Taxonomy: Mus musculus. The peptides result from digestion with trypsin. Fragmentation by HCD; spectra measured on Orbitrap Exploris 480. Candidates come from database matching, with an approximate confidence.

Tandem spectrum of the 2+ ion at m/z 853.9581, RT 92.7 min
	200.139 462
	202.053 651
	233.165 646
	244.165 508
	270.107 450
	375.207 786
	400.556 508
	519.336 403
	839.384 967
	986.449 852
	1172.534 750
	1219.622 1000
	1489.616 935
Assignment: FLNLTENDIQKFPK (prob. 90%)
Chemical formula: C79H123N19O23; Theoretical neutral mass: 1705.9039 Da; Precursor mass error: -1.3 ppm; Bonds covered: 4 of 13; Neutral mass: 1705.902 Da; Order not shown by the fragments: F1-N3, T5-Q10, K11-F12, P13-K14
Ion assignments: 244.17 -> y2; 519.34 -> y4; 1219.62 -> y10; 375.21 -> b3; 233.17 -> a2
Further peaks fit a co-eluting peptide: AM[Oxidation]DSDWFAQNYMGR, charge 2, m/z 854.35; its peaks: 839.38 -> y7; 986.45 -> y8; 1172.53 -> y9; 1489.62 -> y12